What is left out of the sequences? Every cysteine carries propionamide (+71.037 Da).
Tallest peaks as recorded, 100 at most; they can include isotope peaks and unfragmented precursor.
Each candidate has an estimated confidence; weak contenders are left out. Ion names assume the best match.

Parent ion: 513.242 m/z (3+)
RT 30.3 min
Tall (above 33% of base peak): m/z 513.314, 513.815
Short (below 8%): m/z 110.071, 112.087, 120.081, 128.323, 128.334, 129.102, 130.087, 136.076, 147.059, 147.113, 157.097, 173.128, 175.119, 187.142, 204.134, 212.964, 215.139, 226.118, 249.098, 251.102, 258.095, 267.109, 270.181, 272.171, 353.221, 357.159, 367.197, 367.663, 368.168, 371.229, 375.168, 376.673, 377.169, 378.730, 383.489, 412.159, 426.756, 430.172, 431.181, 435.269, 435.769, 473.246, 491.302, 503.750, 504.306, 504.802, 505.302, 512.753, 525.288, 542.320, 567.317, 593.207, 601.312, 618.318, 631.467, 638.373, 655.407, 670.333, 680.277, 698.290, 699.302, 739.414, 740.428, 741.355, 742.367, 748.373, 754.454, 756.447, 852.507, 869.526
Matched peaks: 147.113: y1 | 204.134: y2 | 367.197: y3 | 567.317: y5 | 741.355: y6 | 267.109: b2 | 430.172: b3 | 698.290: b6 | 129.102: y1-H2O | 130.087: y1-NH3 | 249.098: b2-H2O | 412.159: b3-H2O | 680.277: b6-H2O | 375.168: internal-YPN | 110.071: H immonium | 136.076: Y immonium
Potential peptides:
#1 EHYPNGVCTVYGK (near certain, 99%)
Modified residues: only the fixed ones; Elemental formula: C68H100N18O21S; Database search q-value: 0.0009; Source protein: F-actin-capping protein subunit alpha-2 (CAPZA2, Q5E997); Protein positions: 134-146; Taxon: Bos taurus; Measured neutral mass: 1536.704 Da

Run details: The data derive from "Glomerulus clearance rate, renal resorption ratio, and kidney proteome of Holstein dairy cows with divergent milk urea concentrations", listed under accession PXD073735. The sample comes from Bos taurus. Sample details: strain: German Holstein; material: kidney cortex and medulla; medium: total mixed ration, 15% crude protein. Enzyme used for proteolysis: trypsin. The mass spectrometer was Q Exactive HF.